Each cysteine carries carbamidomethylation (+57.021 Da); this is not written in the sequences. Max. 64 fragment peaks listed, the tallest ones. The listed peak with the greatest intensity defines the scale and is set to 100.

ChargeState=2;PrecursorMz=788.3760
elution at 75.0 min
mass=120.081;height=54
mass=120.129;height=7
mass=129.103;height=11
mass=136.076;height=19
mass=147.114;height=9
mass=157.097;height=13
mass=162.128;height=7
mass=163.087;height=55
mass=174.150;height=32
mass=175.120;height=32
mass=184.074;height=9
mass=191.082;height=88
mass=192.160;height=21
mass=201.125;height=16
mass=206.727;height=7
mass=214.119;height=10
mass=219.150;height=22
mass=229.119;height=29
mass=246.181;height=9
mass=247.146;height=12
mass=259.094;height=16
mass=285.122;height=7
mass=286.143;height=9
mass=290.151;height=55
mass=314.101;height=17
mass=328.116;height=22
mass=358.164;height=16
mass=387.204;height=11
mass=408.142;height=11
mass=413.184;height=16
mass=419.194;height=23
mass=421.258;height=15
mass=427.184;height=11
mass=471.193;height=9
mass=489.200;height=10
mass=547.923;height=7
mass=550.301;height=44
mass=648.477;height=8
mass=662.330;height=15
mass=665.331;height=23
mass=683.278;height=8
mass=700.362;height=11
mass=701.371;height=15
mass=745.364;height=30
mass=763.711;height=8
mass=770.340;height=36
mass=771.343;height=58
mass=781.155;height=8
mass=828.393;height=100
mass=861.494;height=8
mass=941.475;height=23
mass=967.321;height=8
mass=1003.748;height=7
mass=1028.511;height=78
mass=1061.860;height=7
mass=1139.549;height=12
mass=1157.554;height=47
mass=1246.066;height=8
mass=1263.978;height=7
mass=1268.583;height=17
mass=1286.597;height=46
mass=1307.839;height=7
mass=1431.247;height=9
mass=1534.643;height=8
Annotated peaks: imm F (120.081) | imm Y (136.076) | a_1 (163.087) | y_1 (175.120) | b_1 (191.082) | internal SI (201.125) | internal FV-CO (219.150) | internal VE (229.119) | internal FV (247.146) | internal EE (259.094) | b_2 (290.151) | internal VEE (358.164) | internal YDE (408.142) | b_3 (419.194) | y_3 (421.258) | y_4 (550.301) | y_5 (665.331) | y_6 (828.393) | y_7 (941.475) | y_8 (1028.511) | y_9-H2O (1139.549) | y_9 (1157.554) | y_10-H2O (1268.583) | y_10 (1286.597)
Rank 1: [+43.0058]-FVEESIYDEFVR (prob. 99%)
Mods: carbamylation on the N-terminus
Elemental formula: C72H102N16O24
Precursor error: +7.7 ppm
Share of listed intensity explained: 62%
Bonds covered: 10 of 11
Taxon: Homo sapiens

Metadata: The specimen is from Homo sapiens. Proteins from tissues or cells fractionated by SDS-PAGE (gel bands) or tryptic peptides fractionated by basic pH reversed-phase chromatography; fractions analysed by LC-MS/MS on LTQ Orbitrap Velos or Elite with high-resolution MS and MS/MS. Sample details: clinical group: histologically normal; time: adult; material: liver; extract: basic reversed-phase peptide fractionation; method: basic reversed-phase fractionation, LTQ Orbitrap Velos; fraction: 01. The fragments were produced by HCD.